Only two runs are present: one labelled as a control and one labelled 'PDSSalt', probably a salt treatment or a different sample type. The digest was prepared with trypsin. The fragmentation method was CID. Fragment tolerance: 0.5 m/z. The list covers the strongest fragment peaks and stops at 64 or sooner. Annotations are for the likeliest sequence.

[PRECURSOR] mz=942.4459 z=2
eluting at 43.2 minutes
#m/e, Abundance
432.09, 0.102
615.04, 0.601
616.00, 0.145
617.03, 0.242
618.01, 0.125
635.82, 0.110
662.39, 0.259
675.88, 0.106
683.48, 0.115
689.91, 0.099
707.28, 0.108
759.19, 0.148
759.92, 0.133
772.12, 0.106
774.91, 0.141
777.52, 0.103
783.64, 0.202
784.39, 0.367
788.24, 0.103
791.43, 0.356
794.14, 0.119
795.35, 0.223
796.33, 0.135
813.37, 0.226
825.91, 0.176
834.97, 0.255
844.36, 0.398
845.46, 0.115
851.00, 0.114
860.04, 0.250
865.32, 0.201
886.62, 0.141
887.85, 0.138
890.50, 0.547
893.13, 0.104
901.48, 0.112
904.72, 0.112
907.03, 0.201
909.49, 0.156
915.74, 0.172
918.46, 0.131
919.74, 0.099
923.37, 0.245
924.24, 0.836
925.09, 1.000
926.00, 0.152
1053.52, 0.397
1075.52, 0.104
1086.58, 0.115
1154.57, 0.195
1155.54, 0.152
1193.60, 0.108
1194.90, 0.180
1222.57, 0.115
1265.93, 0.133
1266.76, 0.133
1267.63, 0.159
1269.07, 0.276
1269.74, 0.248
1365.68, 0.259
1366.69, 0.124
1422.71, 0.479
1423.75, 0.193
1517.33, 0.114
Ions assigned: 662.39 [y6], 791.43 [y7], 890.50 [y8], 1053.52 [y9], 1154.57 [y10], 1365.68 [y12], 683.48 [y12(2+)], 1422.71 [y13], 1222.57 [b12], 813.37 [b9-H2O], 1075.52 [b11-H2O], 1155.54 [y10 iso1], 1366.69 [y12 iso1], 1423.75 [y13 iso1]
Peptide: ESTGSGPNTYVETETLAK
ID confidence: 0.99
Not ruled out: none found
PTMs: none
Chemical formula: C79H126N20O33
Calculated monoisotopic mass: 1882.8796 Da
Precursor mass error: -1.3 ppm
Bonds covered: 7 of 17
Order not shown by the fragments: E1-S5, P7-N8, T13-K18